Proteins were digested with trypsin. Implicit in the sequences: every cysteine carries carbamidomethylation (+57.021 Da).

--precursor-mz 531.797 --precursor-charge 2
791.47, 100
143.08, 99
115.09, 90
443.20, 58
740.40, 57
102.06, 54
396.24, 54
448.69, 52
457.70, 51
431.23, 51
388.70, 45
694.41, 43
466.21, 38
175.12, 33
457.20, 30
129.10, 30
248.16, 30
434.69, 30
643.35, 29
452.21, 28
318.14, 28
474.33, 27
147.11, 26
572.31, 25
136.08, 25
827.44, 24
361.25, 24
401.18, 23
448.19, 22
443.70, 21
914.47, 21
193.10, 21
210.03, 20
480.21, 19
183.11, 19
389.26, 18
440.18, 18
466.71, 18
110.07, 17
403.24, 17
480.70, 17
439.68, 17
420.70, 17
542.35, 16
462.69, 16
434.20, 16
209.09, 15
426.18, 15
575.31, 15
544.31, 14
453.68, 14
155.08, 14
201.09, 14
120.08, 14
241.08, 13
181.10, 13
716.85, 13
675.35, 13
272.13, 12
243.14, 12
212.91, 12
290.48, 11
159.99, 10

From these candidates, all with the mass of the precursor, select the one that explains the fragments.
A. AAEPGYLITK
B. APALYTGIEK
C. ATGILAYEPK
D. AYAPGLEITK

A

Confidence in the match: 99%
Annotation: 147.11 [y1]; 248.16 [y2]; 361.25 [y3]; 474.33 [y4]; 694.41 [y6]; 791.47 [y7]; 396.24 [y7 2+]; 143.08 [b2]; 272.13 [b3]; 129.10 [y1-H2O]; 115.09 [a2]; 318.14 [int. PGY]; 431.23 [int. PGYL]; 544.31 [int. PGYLI]; 102.06 [imm E]; 136.08 [imm Y]